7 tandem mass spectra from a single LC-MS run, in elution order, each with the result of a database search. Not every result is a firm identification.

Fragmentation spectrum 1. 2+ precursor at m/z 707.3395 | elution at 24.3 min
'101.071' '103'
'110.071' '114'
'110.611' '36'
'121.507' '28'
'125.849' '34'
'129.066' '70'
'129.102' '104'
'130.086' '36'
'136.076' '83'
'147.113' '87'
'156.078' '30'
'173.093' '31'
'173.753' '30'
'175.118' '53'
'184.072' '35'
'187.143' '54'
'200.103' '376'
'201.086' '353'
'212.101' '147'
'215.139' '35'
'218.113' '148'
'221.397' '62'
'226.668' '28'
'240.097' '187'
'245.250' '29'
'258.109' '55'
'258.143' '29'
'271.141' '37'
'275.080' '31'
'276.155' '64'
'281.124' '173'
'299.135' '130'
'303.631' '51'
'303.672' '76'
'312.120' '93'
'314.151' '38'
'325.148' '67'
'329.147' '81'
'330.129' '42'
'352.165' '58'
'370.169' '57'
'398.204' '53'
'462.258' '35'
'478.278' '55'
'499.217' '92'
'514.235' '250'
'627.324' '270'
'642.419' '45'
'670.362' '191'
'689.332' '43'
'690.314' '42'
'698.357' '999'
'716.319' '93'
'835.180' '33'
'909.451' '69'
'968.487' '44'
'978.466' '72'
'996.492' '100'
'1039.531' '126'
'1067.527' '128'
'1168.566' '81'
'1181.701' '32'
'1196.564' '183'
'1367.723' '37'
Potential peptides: {"RNQDLAPNSAEQA": 0.99}
Molecular formula: C56H92N20O23 | Cleavages seen: 8 of 12 | Specificity: one end was not made by the enzyme
Matched peaks:
'101.071' '103' <Q immonium>
'110.071' '114' <?>
'110.611' '36' <?>
'121.507' '28' <?>
'125.849' '34' <?>
'129.066' '70' <?>
'129.102' '104' <?>
'130.086' '36' <?>
'136.076' '83' <?>
'147.113' '87' <?>
'156.078' '30' <?>
'173.093' '31' <?>
'173.753' '30' <?>
'175.118' '53' <?>
'184.072' '35' <?>
'187.143' '54' <?>
'200.103' '376' <y2-H2O>
'201.086' '353' <y2-NH3>
'212.101' '147' <int. PN>
'215.139' '35' <?>
'218.113' '148' <y2>
'221.397' '62' <?>
'226.668' '28' <?>
'240.097' '187' <int. EQ-H2O>
'245.250' '29' <?>
'258.109' '55' <int. EQ>
'258.143' '29' <?>
'271.141' '37' <?>
'275.080' '31' <?>
'276.155' '64' <?>
'281.124' '173' <int. PNS-H2O>
'299.135' '130' <int. PNS>
'303.631' '51' <?>
'303.672' '76' <?>
'312.120' '93' <?>
'314.151' '38' <?>
'325.148' '67' <?>
'329.147' '81' <y3-H2O>
'330.129' '42' <y3-NH3>
'352.165' '58' <?>
'370.169' '57' <int. APNS>
'398.204' '53' <b7^2>
'462.258' '35' <?>
'478.278' '55' <?>
'499.217' '92' <int. PNSAE>
'514.235' '250' <b4>
'627.324' '270' <b5>
'642.419' '45' <?>
'670.362' '191' <a6>
'689.332' '43' <?>
'690.314' '42' <?>
'698.357' '999' <b6>
'716.319' '93' <y7>
'835.180' '33' <?>
'909.451' '69' <b8>
'968.487' '44' <a9>
'978.466' '72' <b9-H2O>
'996.492' '100' <b9>
'1039.531' '126' <a10>
'1067.527' '128' <b10>
'1168.566' '81' <a11>
'1181.701' '32' <?>
'1196.564' '183' <b11>
'1367.723' '37' <?>

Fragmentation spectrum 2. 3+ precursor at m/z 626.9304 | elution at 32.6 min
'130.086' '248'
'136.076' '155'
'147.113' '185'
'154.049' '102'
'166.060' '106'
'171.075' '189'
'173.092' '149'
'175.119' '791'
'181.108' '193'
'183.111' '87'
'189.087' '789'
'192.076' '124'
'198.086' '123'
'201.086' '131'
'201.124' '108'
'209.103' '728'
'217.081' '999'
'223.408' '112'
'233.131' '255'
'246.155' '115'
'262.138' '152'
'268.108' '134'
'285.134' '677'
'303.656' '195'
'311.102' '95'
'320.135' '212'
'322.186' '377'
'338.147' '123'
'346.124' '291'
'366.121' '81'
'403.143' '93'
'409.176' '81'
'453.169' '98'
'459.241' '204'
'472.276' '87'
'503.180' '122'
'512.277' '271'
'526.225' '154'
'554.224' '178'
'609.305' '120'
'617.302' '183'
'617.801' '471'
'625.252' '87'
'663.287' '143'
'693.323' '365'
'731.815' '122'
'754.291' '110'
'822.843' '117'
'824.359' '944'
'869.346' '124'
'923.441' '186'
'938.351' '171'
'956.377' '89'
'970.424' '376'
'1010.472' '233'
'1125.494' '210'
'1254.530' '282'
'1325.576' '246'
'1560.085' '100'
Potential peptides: {"SEEAHAEDSVMD(-h2o)HHFR": 0.90}
Molecular formula: C78H111N25O28S | Cleavages seen: 13 of 15
Matched peaks:
'130.086' '248' <?>
'136.076' '155' <?>
'147.113' '185' <?>
'154.049' '102' <?>
'166.060' '106' <?>
'171.075' '189' <?>
'173.092' '149' <int. EA-CO>
'175.119' '791' <y1>
'181.108' '193' <int. AH-CO>
'183.111' '87' <?>
'189.087' '789' <a2>
'192.076' '124' <?>
'198.086' '123' <?>
'201.086' '131' <int. EA>
'201.124' '108' <?>
'209.103' '728' <int. AH>
'217.081' '999' <b2>
'223.408' '112' <?>
'233.131' '255' <?>
'246.155' '115' <?>
'262.138' '152' <?>
'268.108' '134' <?>
'285.134' '677' <int. HF>
'303.656' '195' <?>
'311.102' '95' <?>
'320.135' '212' <int. EAH-H2O>
'322.186' '377' <y2>
'338.147' '123' <int. EAH>
'346.124' '291' <b3>
'366.121' '81' <int. MD(-h2o)H>
'403.143' '93' <int. AEDS>
'409.176' '81' <?>
'453.169' '98' <int. HAED>
'459.241' '204' <y3>
'472.276' '87' <?>
'503.180' '122' <int. MD(-h2o)HH>
'512.277' '271' <?>
'526.225' '154' <a5>
'554.224' '178' <b5>
'609.305' '120' <?>
'617.302' '183' <?>
'617.801' '471' <?>
'625.252' '87' <b6>
'663.287' '143' <y11^2>
'693.323' '365' <y5>
'731.815' '122' <y12^2>
'754.291' '110' <b7>
'822.843' '117' <y14-H2O^2>
'824.359' '944' <y6>
'869.346' '124' <?>
'923.441' '186' <y7>
'938.351' '171' <b9-H2O>
'956.377' '89' <b9>
'970.424' '376' <?>
'1010.472' '233' <y8>
'1125.494' '210' <y9>
'1254.530' '282' <y10>
'1325.576' '246' <y11>
'1560.085' '100' <?>

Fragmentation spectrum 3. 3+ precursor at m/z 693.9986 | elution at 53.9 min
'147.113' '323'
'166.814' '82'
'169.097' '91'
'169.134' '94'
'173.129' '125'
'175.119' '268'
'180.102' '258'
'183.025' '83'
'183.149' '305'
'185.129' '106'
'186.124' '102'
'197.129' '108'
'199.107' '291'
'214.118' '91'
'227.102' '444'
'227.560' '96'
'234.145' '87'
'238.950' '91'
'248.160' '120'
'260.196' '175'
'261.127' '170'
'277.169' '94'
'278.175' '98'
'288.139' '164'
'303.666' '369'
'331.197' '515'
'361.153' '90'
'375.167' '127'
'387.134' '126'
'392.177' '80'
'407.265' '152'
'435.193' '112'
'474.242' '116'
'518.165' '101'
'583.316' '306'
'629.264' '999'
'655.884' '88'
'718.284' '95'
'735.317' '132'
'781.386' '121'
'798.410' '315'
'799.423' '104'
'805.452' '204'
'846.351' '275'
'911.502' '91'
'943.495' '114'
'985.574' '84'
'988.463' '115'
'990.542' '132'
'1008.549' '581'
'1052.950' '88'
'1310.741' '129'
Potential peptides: {"MPC(cam)Q(deam)SLQPEPINTPTHTK": 0.85, "MPC(cam)QSLQ(deam)PEPINTPTHTK": 0.10}
The doubt is over which residue is modified.
Molecular formula: C88H142N24O30S2 | Cleavages seen: 9 of 17
Matched peaks for the first candidate:
'147.113' '323' <y1>
'166.814' '82' <?>
'169.097' '91' <?>
'169.134' '94' <?>
'173.129' '125' <?>
'175.119' '268' <?>
'180.102' '258' <?>
'183.025' '83' <?>
'183.149' '305' <?>
'185.129' '106' <?>
'186.124' '102' <?>
'197.129' '108' <?>
'199.107' '291' <?>
'214.118' '91' <?>
'227.102' '444' <?>
'227.560' '96' <?>
'234.145' '87' <?>
'238.950' '91' <?>
'248.160' '120' <y2>
'260.196' '175' <?>
'261.127' '170' <?>
'277.169' '94' <?>
'278.175' '98' <?>
'288.139' '164' <?>
'303.666' '369' <?>
'331.197' '515' <?>
'361.153' '90' <?>
'375.167' '127' <?>
'387.134' '126' <int. PC(cam)Q(deam)>
'392.177' '80' <?>
'407.265' '152' <?>
'435.193' '112' <?>
'474.242' '116' <?>
'518.165' '101' <b4>
'583.316' '306' <y5>
'629.264' '999' <?>
'655.884' '88' <?>
'718.284' '95' <b6>
'735.317' '132' <?>
'781.386' '121' <y7-NH3>
'798.410' '315' <y7>
'799.423' '104' <?>
'805.452' '204' <?>
'846.351' '275' <b7>
'911.502' '91' <y8>
'943.495' '114' <?>
'985.574' '84' <?>
'988.463' '115' <?>
'990.542' '132' <y9-H2O>
'1008.549' '581' <y9>
'1052.950' '88' <?>
'1310.741' '129' <?>

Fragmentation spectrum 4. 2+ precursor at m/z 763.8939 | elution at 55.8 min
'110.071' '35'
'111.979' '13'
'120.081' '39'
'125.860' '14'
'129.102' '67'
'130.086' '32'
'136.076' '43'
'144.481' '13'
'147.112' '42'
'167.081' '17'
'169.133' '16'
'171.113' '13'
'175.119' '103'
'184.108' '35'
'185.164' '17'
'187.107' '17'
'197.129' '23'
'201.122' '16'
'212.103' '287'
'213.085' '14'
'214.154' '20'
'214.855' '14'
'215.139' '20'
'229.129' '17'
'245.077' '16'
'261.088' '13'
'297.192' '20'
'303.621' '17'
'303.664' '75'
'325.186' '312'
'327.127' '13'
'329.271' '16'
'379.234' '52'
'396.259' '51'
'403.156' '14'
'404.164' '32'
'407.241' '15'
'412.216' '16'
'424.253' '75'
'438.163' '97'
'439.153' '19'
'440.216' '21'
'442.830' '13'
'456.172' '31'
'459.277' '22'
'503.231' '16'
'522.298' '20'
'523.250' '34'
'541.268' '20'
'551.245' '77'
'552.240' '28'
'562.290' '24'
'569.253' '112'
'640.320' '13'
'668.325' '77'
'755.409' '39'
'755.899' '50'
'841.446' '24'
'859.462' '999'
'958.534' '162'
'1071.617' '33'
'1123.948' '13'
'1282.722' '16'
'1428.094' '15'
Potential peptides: {"EDPNLVPSISNK(cm)R": 0.70}
Matched peaks:
'110.071' '35' <?>
'111.979' '13' <?>
'120.081' '39' <?>
'125.860' '14' <?>
'129.102' '67' <?>
'130.086' '32' <?>
'136.076' '43' <?>
'144.481' '13' <?>
'147.112' '42' <?>
'167.081' '17' <?>
'169.133' '16' <int. VP-CO>
'171.113' '13' <?>
'175.119' '103' <y1>
'184.108' '35' <int. PN-CO>
'185.164' '17' <?>
'187.107' '17' <?>
'197.129' '23' <int. VP>
'201.122' '16' <int. SI>
'212.103' '287' <int. PN>
'213.085' '14' <int. DP>
'214.154' '20' <?>
'214.855' '14' <?>
'215.139' '20' <?>
'229.129' '17' <?>
'245.077' '16' <b2>
'261.088' '13' <?>
'297.192' '20' <?>
'303.621' '17' <?>
'303.664' '75' <?>
'325.186' '312' <int. PNL>
'327.127' '13' <int. DPN>
'329.271' '16' <?>
'379.234' '52' <?>
'396.259' '51' <?>
'403.156' '14' <?>
'404.164' '32' <?>
'407.241' '15' <?>
'412.216' '16' <?>
'424.253' '75' <int. PNLV>
'438.163' '97' <b4-H2O>
'439.153' '19' <?>
'440.216' '21' <int. DPNL>
'442.830' '13' <?>
'456.172' '31' <b4>
'459.277' '22' <?>
'503.231' '16' <?>
'522.298' '20' <?>
'523.250' '34' <?>
'541.268' '20' <?>
'551.245' '77' <b5-H2O>
'552.240' '28' <?>
'562.290' '24' <y4>
'569.253' '112' <b5>
'640.320' '13' <?>
'668.325' '77' <b6>
'755.409' '39' <?>
'755.899' '50' <?>
'841.446' '24' <y7-H2O>
'859.462' '999' <y7>
'958.534' '162' <y8>
'1071.617' '33' <y9>
'1123.948' '13' <?>
'1282.722' '16' <y11>
'1428.094' '15' <?>

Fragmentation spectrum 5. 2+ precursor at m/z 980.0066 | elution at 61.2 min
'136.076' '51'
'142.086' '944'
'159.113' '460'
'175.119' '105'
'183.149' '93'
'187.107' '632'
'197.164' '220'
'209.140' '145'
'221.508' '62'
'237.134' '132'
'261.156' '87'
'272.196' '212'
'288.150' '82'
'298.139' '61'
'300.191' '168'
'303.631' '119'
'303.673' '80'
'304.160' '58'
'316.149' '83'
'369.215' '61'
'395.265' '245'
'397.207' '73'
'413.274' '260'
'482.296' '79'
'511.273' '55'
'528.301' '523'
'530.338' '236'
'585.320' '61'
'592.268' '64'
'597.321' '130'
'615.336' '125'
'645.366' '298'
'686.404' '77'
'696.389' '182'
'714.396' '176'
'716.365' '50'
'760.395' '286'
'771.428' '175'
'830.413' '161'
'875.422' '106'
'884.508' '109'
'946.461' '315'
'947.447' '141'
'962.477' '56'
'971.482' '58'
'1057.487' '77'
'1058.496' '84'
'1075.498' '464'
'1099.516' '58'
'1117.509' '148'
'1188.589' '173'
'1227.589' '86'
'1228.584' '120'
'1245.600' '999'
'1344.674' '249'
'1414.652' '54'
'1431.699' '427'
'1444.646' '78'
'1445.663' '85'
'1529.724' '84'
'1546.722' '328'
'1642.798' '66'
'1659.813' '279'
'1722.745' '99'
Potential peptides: {"K(cm)ILDSVGIEADDDRLNK": 0.75}
Matched peaks:
'136.076' '51' <?>
'142.086' '944' <?>
'159.113' '460' <a1>
'175.119' '105' <?>
'183.149' '93' <?>
'187.107' '632' <int. SV>
'197.164' '220' <?>
'209.140' '145' <?>
'221.508' '62' <?>
'237.134' '132' <?>
'261.156' '87' <y2>
'272.196' '212' <a2>
'288.150' '82' <?>
'298.139' '61' <int. LDS-H2O>
'300.191' '168' <b2>
'303.631' '119' <?>
'303.673' '80' <?>
'304.160' '58' <?>
'316.149' '83' <int. LDS>
'369.215' '61' <?>
'395.265' '245' <b3-H2O>
'397.207' '73' <?>
'413.274' '260' <b3>
'482.296' '79' <?>
'511.273' '55' <b4-NH3>
'528.301' '523' <b4>
'530.338' '236' <y4>
'585.320' '61' <?>
'592.268' '64' <?>
'597.321' '130' <b5-H2O>
'615.336' '125' <b5>
'645.366' '298' <y5>
'686.404' '77' <a6>
'696.389' '182' <b6-H2O>
'714.396' '176' <b6>
'716.365' '50' <y13^2>
'760.395' '286' <y6>
'771.428' '175' <b7>
'830.413' '161' <y15^2>
'875.422' '106' <y7>
'884.508' '109' <b8>
'946.461' '315' <y8>
'947.447' '141' <?>
'962.477' '56' <?>
'971.482' '58' <parent-NH3^2>
'1057.487' '77' <y9-H2O>
'1058.496' '84' <y9-H2O+i>
'1075.498' '464' <y9>
'1099.516' '58' <?>
'1117.509' '148' <?>
'1188.589' '173' <y10>
'1227.589' '86' <y11-H2O>
'1228.584' '120' <y11-NH3>
'1245.600' '999' <y11>
'1344.674' '249' <y12>
'1414.652' '54' <?>
'1431.699' '427' <y13>
'1444.646' '78' <?>
'1445.663' '85' <?>
'1529.724' '84' <y14-NH3>
'1546.722' '328' <y14>
'1642.798' '66' <y15-NH3>
'1659.813' '279' <y15>
'1722.745' '99' <?>

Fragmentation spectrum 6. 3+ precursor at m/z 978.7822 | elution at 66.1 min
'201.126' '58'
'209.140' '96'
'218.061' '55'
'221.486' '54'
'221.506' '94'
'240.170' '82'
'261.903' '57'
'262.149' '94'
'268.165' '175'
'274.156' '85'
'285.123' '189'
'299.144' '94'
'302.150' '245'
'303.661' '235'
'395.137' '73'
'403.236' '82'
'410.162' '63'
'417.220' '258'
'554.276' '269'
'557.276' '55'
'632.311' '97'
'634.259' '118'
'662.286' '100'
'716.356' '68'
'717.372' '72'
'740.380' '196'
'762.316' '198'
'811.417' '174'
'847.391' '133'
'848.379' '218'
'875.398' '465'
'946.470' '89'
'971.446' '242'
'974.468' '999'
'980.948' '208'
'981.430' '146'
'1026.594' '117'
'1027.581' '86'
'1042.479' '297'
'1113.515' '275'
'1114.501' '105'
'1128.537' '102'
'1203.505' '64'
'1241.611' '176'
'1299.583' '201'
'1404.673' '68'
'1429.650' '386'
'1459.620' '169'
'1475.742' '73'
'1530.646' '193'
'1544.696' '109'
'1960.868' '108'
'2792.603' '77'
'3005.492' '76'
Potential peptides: {"HVN(-nh3)GQDQIVPGLYAC(cam)GEAAC(cam)ASVHGANR": 0.40, "HVNGQ(-nh3)DQIVPGLYAC(cam)GEAAC(cam)ASVHGANR": 0.25}
The doubt is over which residue is modified.
Matched peaks for the first candidate:
'201.126' '58' <?>
'209.140' '96' <a2>
'218.061' '55' <?>
'221.486' '54' <?>
'221.506' '94' <?>
'240.170' '82' <?>
'261.903' '57' <?>
'262.149' '94' <?>
'268.165' '175' <int. PGL>
'274.156' '85' <?>
'285.123' '189' <?>
'299.144' '94' <?>
'302.150' '245' <?>
'303.661' '235' <?>
'395.137' '73' <int. YAC(cam)>
'403.236' '82' <?>
'410.162' '63' <?>
'417.220' '258' <y4>
'554.276' '269' <y5>
'557.276' '55' <?>
'632.311' '97' <?>
'634.259' '118' <b6>
'662.286' '100' <?>
'716.356' '68' <?>
'717.372' '72' <?>
'740.380' '196' <y7>
'762.316' '198' <b7>
'811.417' '174' <y8>
'847.391' '133' <?>
'848.379' '218' <?>
'875.398' '465' <b8>
'946.470' '89' <a9>
'971.446' '242' <y9>
'974.468' '999' <b9>
'980.948' '208' <y19^2>
'981.430' '146' <?>
'1026.594' '117' <?>
'1027.581' '86' <?>
'1042.479' '297' <y10>
'1113.515' '275' <y11>
'1114.501' '105' <?>
'1128.537' '102' <b11>
'1203.505' '64' <?>
'1241.611' '176' <b12>
'1299.583' '201' <y13>
'1404.673' '68' <b13>
'1429.650' '386' <?>
'1459.620' '169' <y14>
'1475.742' '73' <b14>
'1530.646' '193' <y15>
'1544.696' '109' <?>
'1960.868' '108' <y19>
'2792.603' '77' <?>
'3005.492' '76' <?>

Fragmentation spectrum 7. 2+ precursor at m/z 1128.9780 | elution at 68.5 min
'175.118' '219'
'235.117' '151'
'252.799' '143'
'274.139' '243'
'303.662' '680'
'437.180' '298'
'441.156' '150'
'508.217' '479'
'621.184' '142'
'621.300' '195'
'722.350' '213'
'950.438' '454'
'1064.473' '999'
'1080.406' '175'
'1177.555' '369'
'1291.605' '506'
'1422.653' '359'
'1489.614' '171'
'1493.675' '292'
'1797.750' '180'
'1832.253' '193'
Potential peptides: unassigned

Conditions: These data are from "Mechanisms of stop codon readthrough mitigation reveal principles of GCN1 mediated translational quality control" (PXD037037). Species listed for the study: Caenorhabditis elegans and Homo sapiens. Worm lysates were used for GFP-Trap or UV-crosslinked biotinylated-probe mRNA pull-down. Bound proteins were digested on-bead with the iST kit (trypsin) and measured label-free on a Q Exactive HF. Protein digestion was performed with trypsin. Spectra were acquired by HCD fragmentation; the instrument was Q Exactive HF.